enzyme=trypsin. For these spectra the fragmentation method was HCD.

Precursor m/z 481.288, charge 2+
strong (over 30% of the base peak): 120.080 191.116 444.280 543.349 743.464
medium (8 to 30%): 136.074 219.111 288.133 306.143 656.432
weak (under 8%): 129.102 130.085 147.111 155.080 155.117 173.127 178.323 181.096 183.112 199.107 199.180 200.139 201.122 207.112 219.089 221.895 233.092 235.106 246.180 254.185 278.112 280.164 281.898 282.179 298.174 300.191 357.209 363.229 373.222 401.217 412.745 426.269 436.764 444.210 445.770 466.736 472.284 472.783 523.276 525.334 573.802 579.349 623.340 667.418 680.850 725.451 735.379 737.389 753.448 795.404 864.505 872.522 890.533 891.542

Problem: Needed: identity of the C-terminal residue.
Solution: K (lysine).

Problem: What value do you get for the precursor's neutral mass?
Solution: The value is 960.561 Da, the product of (m/z − 1.00728) and 2.

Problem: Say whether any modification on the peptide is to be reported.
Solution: Negative.

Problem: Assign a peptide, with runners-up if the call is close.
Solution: AFSLVPTVK
Certainty: confident

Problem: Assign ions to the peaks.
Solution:
mz,ion
120.08,immonium F
129.10,y1-H2O
130.09,y1-NH3
147.11,y1
173.13,int. SL-CO
181.10,int. PT-H2O
183.11,int. SL-H2O
191.12,a2
199.11,int. PT
201.12,int. SL
207.11,int. FS-CO
219.11,b2
235.11,int. FS
246.18,y2
280.16,int. VPT-H2O
282.18,int. SLV-H2O
288.13,b3-H2O
298.17,int. VPT
300.19,int. SLV
306.14,b3
363.23,y7-H2O 2+
401.22,b4-H2O
426.27,y4-H2O
436.76,y8-H2O 2+
444.28,y4
445.77,y8 2+
472.28,parent-H2O 2+
472.78,parent-H2O 2+ isotope
525.33,y5-H2O
543.35,y5
656.43,y6
725.45,y7-H2O
743.46,y7
872.52,y8-H2O
890.53,y8
891.54,y8 isotope